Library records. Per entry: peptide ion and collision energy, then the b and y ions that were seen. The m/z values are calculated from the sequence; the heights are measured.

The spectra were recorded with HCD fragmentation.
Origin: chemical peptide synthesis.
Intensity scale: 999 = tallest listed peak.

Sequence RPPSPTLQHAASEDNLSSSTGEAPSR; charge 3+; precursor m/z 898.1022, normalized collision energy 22
```text
- 359.204: 338 (y3)
- 430.241: 281 (y4)
- 507.778: 153 (b9²⁺)
- 543.296: 292 (b10²⁺)
- 578.815: 239 (b11²⁺)
- 616.305: 124 (y6)
- 622.331: 118 (b12²⁺)
- 686.852: 154 (b13²⁺)
- 717.353: 113 (y7)
- 744.365: 335 (b14²⁺)
- 801.387: 274 (b15²⁺)
- 804.385: 147 (y8)
- 839.879: 32 (y17²⁺)
- 857.929: 999 (b16²⁺)
- 877.489: 95 (b8)
- 891.417: 254 (y9)
- 901.445: 325 (b17²⁺)
- 908.409: 84 (y18²⁺)
- 944.961: 100 (b18²⁺)
- 978.449: 526 (y10)
- 988.477: 76 (b19²⁺)
- 1039.001: 157 (b20²⁺)
- 1091.533: 88 (y11)
- 1132.033: 266 (b22²⁺)
- 1167.552: 345 (b23²⁺)
- 1205.576: 143 (y12)
- 1259.594: 38 (b25²⁺)
- 1268.599: 43 (y25²⁺)
- 1320.603: 86 (y13)
- 1449.645: 29 (y14)
- 1536.677: 88 (y15)
- 1607.714: 88 (y16)
```

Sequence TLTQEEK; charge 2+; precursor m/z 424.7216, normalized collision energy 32
```text
- 147.113: 245 (y1)
- 215.139: 241 (b2)
- 276.155: 81 (y2)
- 405.198: 69 (y3)
- 634.304: 999 (y5)
- 747.388: 54 (y6)
```

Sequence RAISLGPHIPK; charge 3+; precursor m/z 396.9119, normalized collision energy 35
```text
- 147.113: 265 (y1)
- 214.634: 20 (b4²⁺)
- 228.146: 94 (b2)
- 244.166: 387 (y2)
- 247.658: 63 (y4²⁺)
- 271.176: 23 (b5²⁺)
- 296.184: 107 (y5²⁺)
- 299.687: 43 (b6²⁺)
- 324.695: 83 (y6²⁺)
- 341.230: 207 (b3)
- 357.250: 76 (y3)
- 381.237: 18 (y7²⁺)
- 416.743: 562 (b8²⁺)
- 428.262: 999 (b4)
- 473.285: 57 (b9²⁺)
- 494.309: 46 (y4)
- 541.346: 499 (b5)
- 591.361: 46 (y5)
- 598.367: 593 (b6)
- 648.383: 77 (y6)
- 695.420: 69 (b7)
- 832.479: 55 (b8)
```

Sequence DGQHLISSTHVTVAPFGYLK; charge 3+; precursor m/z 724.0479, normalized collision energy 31
```text
- 147.113: 140 (y1)
- 173.056: 25 (b2)
- 260.197: 97 (y2)
- 301.114: 13 (b3)
- 423.260: 37 (y3)
- 438.173: 154 (b4)
- 480.282: 80 (y4)
- 538.760: 406 (b10²⁺)
- 551.257: 232 (b5)
- 588.294: 174 (b11²⁺)
- 616.345: 60 (y11²⁺)
- 627.350: 27 (y5)
- 638.818: 170 (b12²⁺)
- 664.341: 144 (b6)
- 688.352: 63 (b13²⁺)
- 710.385: 11 (y13²⁺)
- 723.870: 209 (b14²⁺)
- 724.403: 999 (y6)
- 751.373: 51 (b7)
- 753.901: 40 (y14²⁺)
- 795.440: 290 (y7)
- 810.443: 101 (y15²⁺)
- 866.985: 72 (y16²⁺)
- 874.442: 55 (b17²⁺)
- 894.508: 136 (y8)
- 935.515: 64 (y17²⁺)
- 939.453: 92 (b9)
- 955.973: 13 (b18²⁺)
- 995.556: 481 (y9)
- 1076.512: 34 (b10)
- 1094.625: 156 (y10)
- 1446.734: 24 (b14)
```

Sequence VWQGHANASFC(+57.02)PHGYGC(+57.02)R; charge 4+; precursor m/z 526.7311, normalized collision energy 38
```text
- 168.078: 30 (y2²⁺)
- 175.119: 320 (y1)
- 278.121: 95 (y4²⁺)
- 286.155: 70 (b2)
- 375.161: 347 (y6²⁺)
- 392.171: 100 (y3)
- 423.687: 130 (y7²⁺)
- 503.703: 92 (y8²⁺)
- 545.230: 106 (y14³⁺)
- 555.234: 123 (y4)
- 577.237: 31 (y9²⁺)
- 612.256: 941 (y5)
- 620.753: 27 (y10²⁺)
- 656.271: 73 (y11²⁺)
- 713.293: 75 (y12²⁺)
- 748.812: 27 (y13²⁺)
- 749.315: 408 (y6)
- 817.341: 81 (y14²⁺)
- 846.368: 999 (y7)
- 1006.398: 199 (y8)
- 1153.467: 87 (y9)
- 1240.499: 91 (y10)
- 1311.536: 21 (y11)
- 1425.579: 21 (y12)
```

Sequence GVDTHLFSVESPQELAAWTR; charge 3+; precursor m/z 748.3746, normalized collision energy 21
```text
- 157.097: 14 (b2)
- 175.119: 40 (y1)
- 276.167: 107 (y2)
- 359.206: 10 (y6²⁺)
- 429.211: 7 (b8²⁺)
- 462.246: 180 (y3)
- 478.745: 25 (b9²⁺)
- 487.756: 10 (y8²⁺)
- 510.231: 7 (b5)
- 533.283: 258 (y4)
- 536.283: 999 (y9²⁺)
- 543.267: 81 (b10²⁺)
- 579.799: 291 (y10²⁺)
- 586.783: 115 (b11²⁺)
- 604.320: 362 (y5)
- 623.315: 34 (b6)
- 635.309: 38 (b12²⁺)
- 644.320: 44 (y11²⁺)
- 693.854: 16 (y12²⁺)
- 699.338: 78 (b13²⁺)
- 717.404: 186 (y6)
- 737.370: 41 (y13²⁺)
- 763.860: 197 (b14²⁺)
- 770.383: 63 (b7)
- 820.402: 149 (b15²⁺)
- 846.447: 150 (y7)
- 855.920: 97 (b16²⁺)
- 857.415: 58 (b8)
- 891.439: 54 (b17²⁺)
- 956.484: 73 (b9)
- 974.505: 55 (y8)
- 984.479: 20 (b18²⁺)
- 1071.558: 168 (y9)
- 1085.526: 149 (b10)
- 1158.590: 56 (y10)
- 1172.558: 252 (b11)
- 1287.633: 18 (y11)
```

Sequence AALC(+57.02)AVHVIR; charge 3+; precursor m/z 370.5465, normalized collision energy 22
```text
- 143.081: 233 (b2)
- 175.119: 40 (y1)
- 256.166: 19 (b3)
- 262.669: 49 (y4²⁺)
- 288.203: 41 (y2)
- 312.203: 30 (y5²⁺)
- 347.722: 105 (y6²⁺)
- 362.184: 2 (b7²⁺)
- 387.271: 69 (y3)
- 416.196: 10 (b4)
- 427.737: 821 (y7²⁺)
- 484.279: 999 (y8²⁺)
- 519.797: 328 (y9²⁺)
- 524.330: 171 (y4)
- 623.399: 84 (y5)
- 694.436: 166 (y6)
- 854.466: 55 (y7)
```

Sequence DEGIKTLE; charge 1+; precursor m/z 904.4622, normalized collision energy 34
```text
- 148.060: 13 (y1)
- 245.077: 245 (b2)
- 261.145: 36 (y2)
- 302.098: 999 (b3)
- 362.192: 18 (y3)
- 415.182: 199 (b4)
- 490.287: 321 (y4)
- 543.277: 41 (b5)
- 603.371: 19 (y5)
- 644.325: 291 (b6)
- 660.393: 34 (y6)
- 757.409: 75 (b7)
- 789.435: 18 (y7)
```

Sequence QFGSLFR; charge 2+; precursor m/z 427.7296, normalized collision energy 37
```text
- 175.119: 847 (y1)
- 322.187: 406 (y2)
- 435.271: 277 (y3)
- 522.303: 182 (y4)
- 579.325: 999 (y5)
- 726.393: 153 (y6)
```

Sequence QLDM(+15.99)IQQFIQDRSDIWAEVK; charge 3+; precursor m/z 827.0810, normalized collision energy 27
```text
- 147.113: 233 (y1)
- 242.150: 214 (b2)
- 246.181: 251 (y2)
- 504.212: 75 (b4)
- 609.809: 126 (y10²⁺)
- 617.296: 104 (b5)
- 673.839: 320 (y11²⁺)
- 730.381: 311 (y12²⁺)
- 803.915: 555 (y13²⁺)
- 867.944: 677 (y14²⁺)
- 924.451: 165 (b15²⁺)
- 931.973: 999 (y15²⁺)
- 988.515: 481 (y16²⁺)
- 1062.033: 97 (y17²⁺)
- 1119.547: 613 (y18²⁺)
```